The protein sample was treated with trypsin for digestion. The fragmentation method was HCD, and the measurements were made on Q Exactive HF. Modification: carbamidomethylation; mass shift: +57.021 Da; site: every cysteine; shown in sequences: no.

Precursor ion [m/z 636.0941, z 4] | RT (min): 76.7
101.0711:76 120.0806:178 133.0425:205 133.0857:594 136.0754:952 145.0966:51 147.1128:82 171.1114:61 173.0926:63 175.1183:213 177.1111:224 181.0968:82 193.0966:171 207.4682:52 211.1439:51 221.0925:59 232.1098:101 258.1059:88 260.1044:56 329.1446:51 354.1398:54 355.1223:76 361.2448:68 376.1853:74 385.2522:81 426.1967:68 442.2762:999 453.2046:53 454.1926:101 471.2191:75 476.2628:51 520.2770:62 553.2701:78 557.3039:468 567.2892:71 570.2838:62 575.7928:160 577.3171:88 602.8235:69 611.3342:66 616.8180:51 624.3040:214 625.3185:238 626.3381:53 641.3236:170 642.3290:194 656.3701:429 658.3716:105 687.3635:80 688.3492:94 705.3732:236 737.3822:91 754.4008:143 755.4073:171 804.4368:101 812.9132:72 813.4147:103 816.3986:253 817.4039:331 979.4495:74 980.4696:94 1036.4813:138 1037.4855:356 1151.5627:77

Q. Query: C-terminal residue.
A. Lysine, K.

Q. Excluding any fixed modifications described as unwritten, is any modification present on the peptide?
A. The answer is no.

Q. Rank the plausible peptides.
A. ATDKDHLLQQVLFDLVQTDTIK 99%

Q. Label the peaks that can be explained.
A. y1 (147.1128); y3 (361.2448); y4 (476.2628); y5 (577.3171); y6 (705.3732); y7 (804.4368); b2 (173.0926); b10²⁺ (575.7928); b11²⁺ (625.3185); b13²⁺ (755.4073); b14²⁺ (812.9132); y6-H2O (687.3635); y6-NH3 (688.3492); b10-NH3²⁺ (567.2892); b11-NH3²⁺ (616.8180); a2 (145.0966); immonium Q (101.0711); immonium F (120.0806); b14²⁺+i (813.4147)

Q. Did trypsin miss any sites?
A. 1, C-terminal to K4.